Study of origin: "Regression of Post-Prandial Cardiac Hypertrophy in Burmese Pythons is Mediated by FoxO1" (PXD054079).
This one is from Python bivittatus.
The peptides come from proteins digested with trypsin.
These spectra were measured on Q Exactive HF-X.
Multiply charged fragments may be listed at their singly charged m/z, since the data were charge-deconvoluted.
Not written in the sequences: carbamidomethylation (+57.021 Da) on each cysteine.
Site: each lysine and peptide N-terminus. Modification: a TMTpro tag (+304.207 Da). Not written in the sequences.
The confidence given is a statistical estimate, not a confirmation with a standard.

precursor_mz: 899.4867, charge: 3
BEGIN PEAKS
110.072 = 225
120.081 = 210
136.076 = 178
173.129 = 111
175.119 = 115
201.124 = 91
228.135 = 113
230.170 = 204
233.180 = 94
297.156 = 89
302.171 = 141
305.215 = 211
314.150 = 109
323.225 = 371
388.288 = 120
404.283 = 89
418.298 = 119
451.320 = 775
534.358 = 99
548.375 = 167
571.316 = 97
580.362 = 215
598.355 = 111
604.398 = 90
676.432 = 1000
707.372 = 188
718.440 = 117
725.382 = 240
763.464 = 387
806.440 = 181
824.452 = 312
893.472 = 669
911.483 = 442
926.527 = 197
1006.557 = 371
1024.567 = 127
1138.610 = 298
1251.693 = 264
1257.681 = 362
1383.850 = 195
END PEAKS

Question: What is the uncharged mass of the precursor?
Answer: Evaluating 3 × (m/z − 1.00728) gives 2695.438 Da.

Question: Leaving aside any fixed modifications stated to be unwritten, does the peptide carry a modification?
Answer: None.

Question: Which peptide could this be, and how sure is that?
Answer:
- MTSTVSINISTPSFYSPQK [0.99]

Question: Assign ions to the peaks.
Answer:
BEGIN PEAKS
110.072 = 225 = none
120.081 = 210 = immonium F
136.076 = 178 = immonium Y
173.129 = 111 = int(TV-28)
175.119 = 115 = none
201.124 = 91 = int(TV)
228.135 = 113 = int(IN)
230.170 = 204 = none
233.180 = 94 = none
297.156 = 89 = none
302.171 = 141 = int(IST)
305.215 = 211 = intact tag
314.150 = 109 = none
323.225 = 371 = none
388.288 = 120 = none
404.283 = 89 = none
418.298 = 119 = none
451.320 = 775 = y1
534.358 = 99 = none
548.375 = 167 = none
571.316 = 97 = none
580.362 = 215 = none
598.355 = 111 = none
604.398 = 90 = none
676.432 = 1000 = y3
707.372 = 188 = b4-18
718.440 = 117 = none
725.382 = 240 = b4
763.464 = 387 = y4
806.440 = 181 = b5-18
824.452 = 312 = b5
893.472 = 669 = none
911.483 = 442 = b6
926.527 = 197 = y5
1006.557 = 371 = b7-18
1024.567 = 127 = b7
1138.610 = 298 = b8
1251.693 = 264 = b9
1257.681 = 362 = y8
1383.850 = 195 = none
END PEAKS

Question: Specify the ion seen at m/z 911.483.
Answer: The peak at m/z 911.483 is b6: the first 6 residues (MTSTVS), charge 1+.

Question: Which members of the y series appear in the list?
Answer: y1, y3, y4, y5 and y8.